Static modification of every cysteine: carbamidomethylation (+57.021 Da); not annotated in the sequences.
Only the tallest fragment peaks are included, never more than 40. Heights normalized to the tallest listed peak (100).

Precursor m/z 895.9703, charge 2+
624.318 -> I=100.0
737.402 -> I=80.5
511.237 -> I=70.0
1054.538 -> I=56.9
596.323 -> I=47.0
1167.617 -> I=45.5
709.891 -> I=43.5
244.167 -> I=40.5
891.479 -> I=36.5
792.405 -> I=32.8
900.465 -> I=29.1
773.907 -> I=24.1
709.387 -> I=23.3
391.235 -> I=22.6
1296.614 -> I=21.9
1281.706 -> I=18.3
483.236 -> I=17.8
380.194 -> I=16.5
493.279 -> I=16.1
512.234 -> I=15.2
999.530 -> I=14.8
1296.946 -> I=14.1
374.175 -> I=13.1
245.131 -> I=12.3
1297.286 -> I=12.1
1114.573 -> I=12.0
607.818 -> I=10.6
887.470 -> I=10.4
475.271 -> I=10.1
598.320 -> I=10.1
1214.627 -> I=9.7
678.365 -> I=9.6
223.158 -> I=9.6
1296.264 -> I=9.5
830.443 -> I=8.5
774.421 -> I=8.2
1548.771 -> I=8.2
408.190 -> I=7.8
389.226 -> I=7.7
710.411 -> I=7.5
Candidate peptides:
  MLEHLIYVNTWFPK - secure
Mods: none
Cleavages seen: 12 of 13
Neutral mass: 1789.926 Da
Order not shown by the fragments: P13-K14
Fragment assignments:
624.318 -> I=100.0 b5
737.402 -> I=80.5 b6
511.237 -> I=70.0 b4
1054.538 -> I=56.9 y8
596.323 -> I=47.0 a5
1167.617 -> I=45.5 y9
709.891 -> I=43.5 ?
244.167 -> I=40.5 y2
891.479 -> I=36.5 y7
792.405 -> I=32.8 y6
900.465 -> I=29.1 b7
773.907 -> I=24.1 y12^2
709.387 -> I=23.3 y11^2
391.235 -> I=22.6 y3
1296.614 -> I=21.9 ?
1281.706 -> I=18.3 ?
483.236 -> I=17.8 a4
380.194 -> I=16.5 internal LEH
493.279 -> I=16.1 internal LEHL
512.234 -> I=15.2 ?
999.530 -> I=14.8 b8
1296.946 -> I=14.1 ?
374.175 -> I=13.1 b3
245.131 -> I=12.3 b2
1297.286 -> I=12.1 ?
1114.573 -> I=12.0 ?
607.818 -> I=10.6 b10^2
887.470 -> I=10.4 ?
475.271 -> I=10.1 ?
598.320 -> I=10.1 ?
1214.627 -> I=9.7 b10
678.365 -> I=9.6 y5
223.158 -> I=9.6 ?
1296.264 -> I=9.5 ?
830.443 -> I=8.5 y13^2
774.421 -> I=8.2 ?
1548.771 -> I=8.2 ?
408.190 -> I=7.8 ?
389.226 -> I=7.7 ?
710.411 -> I=7.5 ?

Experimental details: The analysed material came from Adineta vaga. Sample details: material: whole animal soluble protein extract. Digestion was done with trypsin. Note that the instrument was timsTOF Pro.